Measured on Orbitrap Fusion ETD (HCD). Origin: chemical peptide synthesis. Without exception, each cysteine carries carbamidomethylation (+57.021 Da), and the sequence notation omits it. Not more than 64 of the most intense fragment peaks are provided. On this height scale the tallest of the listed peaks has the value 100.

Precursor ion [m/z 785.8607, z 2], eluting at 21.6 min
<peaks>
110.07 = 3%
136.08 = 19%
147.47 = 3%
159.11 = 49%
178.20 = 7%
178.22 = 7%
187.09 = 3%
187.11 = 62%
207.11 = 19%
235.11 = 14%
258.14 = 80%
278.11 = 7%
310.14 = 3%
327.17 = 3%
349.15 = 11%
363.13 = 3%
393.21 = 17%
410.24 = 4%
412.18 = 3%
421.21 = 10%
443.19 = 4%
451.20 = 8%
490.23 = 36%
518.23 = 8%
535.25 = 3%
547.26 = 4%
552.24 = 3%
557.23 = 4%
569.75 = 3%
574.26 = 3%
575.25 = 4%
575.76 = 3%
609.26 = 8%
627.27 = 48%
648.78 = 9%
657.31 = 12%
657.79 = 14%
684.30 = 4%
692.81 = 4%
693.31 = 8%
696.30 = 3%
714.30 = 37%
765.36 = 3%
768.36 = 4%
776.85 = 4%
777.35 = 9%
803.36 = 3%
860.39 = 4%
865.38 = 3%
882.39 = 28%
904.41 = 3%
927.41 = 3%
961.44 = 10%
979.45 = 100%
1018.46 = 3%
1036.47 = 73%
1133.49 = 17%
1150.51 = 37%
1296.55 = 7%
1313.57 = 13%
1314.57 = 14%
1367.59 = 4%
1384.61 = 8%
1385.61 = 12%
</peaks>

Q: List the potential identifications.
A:
1. SVAYNGPPASPSHETG, 0.99

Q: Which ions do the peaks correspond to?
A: H immonium (110.07), Y immonium (136.08), a2 (159.11), b2 (187.11), internal AY-CO (207.11), internal AY (235.11), b3 (258.14), internal YN (278.11), internal AYN (349.15), a4 (393.21), b4 (421.21), y4 (443.19), internal PSHE (451.20), y10²⁺ (490.23), b5-NH3 (518.23), b5 (535.25), internal PSHET (552.24), b6-H2O (574.26), b6-NH3 (575.25), y12²⁺ (575.76), y6-H2O (609.26), y6 (627.27), y13-NH3²⁺ (648.78), y14-NH3²⁺ (684.30), y14²⁺ (692.81), y7-H2O (696.30), y7 (714.30), b8-H2O (768.36), prec-H2O²⁺ (776.85), prec-NH3²⁺ (777.35), y9 (882.39), b10-NH3 (927.41), y10-H2O (961.44), y10 (979.45), y11-H2O (1018.46), y11 (1036.47), y12-NH3 (1133.49), y12 (1150.51), y13-NH3 (1296.55), y13 (1313.57), y13+i (1314.57), y14-NH3 (1367.59), y14 (1384.61), y14+i (1385.61)

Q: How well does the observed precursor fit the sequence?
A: theoretical_mz=785.8603; error=+0.6 ppm.

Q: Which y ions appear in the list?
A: y4, y6, y7, y9, y10, y11, y12, y13 and y14.